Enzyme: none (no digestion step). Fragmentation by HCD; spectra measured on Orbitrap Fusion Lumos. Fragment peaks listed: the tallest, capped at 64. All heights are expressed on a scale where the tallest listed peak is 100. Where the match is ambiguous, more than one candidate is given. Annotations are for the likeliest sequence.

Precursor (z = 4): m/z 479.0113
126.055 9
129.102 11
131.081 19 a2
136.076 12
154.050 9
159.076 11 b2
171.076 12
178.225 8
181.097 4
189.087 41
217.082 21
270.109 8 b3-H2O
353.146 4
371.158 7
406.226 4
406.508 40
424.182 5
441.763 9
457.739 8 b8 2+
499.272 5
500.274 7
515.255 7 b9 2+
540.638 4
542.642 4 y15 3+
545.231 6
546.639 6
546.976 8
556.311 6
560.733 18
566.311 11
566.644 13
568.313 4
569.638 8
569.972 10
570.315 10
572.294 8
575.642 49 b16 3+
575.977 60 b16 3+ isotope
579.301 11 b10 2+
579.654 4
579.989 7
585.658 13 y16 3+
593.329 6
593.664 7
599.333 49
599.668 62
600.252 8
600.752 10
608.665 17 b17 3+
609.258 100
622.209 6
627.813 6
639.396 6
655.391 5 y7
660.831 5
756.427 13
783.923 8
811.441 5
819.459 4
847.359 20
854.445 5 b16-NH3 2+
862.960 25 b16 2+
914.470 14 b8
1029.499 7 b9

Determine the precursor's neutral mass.
From (m/z − 1.00728) × 4 we get 1912.016 Da.

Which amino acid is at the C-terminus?
Alanine (A)

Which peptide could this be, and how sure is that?
SAEIRNKDDKTVRPGGVA (confidence 0.99)

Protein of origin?
Predicted protein (LOC123446998, F2EC88, Hordeum vulgare), residues 273 to 290.

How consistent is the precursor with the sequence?
The error is +1.8 ppm, given a calculated m/z of 479.0104.

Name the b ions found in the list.
b2, b8, b9, b10, b16 and b17.